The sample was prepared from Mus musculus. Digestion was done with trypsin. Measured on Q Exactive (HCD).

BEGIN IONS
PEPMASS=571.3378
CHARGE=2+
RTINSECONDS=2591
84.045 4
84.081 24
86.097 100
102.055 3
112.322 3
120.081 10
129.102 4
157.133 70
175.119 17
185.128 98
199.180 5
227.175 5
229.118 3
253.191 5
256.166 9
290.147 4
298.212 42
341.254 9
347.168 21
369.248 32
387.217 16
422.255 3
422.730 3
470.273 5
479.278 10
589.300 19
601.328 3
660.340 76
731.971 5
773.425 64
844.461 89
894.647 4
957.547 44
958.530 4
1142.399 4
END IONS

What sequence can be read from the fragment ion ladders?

The precursor at m/z 571.3378, charge 2+, has a neutral mass of 1140.661 Da.

y series, read from the C-terminus, starting from water plus a proton (19.018):
y1 175.119: +156.101 = R
y2 290.147: +115.028 = D
y3 347.168: +57.021 = G
y ion 589.300: +242.132 = possibly E + L/I, or K + N (order not shown)
y ion 660.340: +71.040 = A
y ion 773.425: +113.085 = L/I
y ion 844.461: +71.036 = A
y ion 957.547: +113.086 = L/I
From the last y ion up to MH+: 184.12 = possibly A + L/I (order not shown)

b ions: N-terminus first, starting mass one proton (1.007):
b2 185.128: +184.121 = possibly A + L/I (order not shown)
b3 298.212: +113.084 = L/I
b4 369.248: +71.036 = A

These singly charged ions give only part of the sequence: {184.121}LALA{242.132}GDR. Leu and Ile weigh the same, so both are written L.

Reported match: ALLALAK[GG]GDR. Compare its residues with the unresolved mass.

184.121 Da is AL, whose residues add up to 184.121.
242.132 Da is K[GG], whose residues add up to 242.138.
The whole peptide comes to 1140.662 Da, against 1140.661 measured.

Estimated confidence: 0.99
Peak labels: 86.10 immonium L/I; 157.13 a(2); 175.12 y(1); 185.13 b(2); 199.18 internal LL-CO; 227.18 internal LL; 256.17 internal ALA; 290.15 y(2); 298.21 b(3); 341.25 a(4); 347.17 y(3); 369.25 b(4); 387.22 y(6)++; 422.73 y(7)++; 470.27 y(8)-H2O++; 479.28 y(8)++; 589.30 y(4); 660.34 y(5); 773.43 y(6); 844.46 y(7); 957.55 y(8)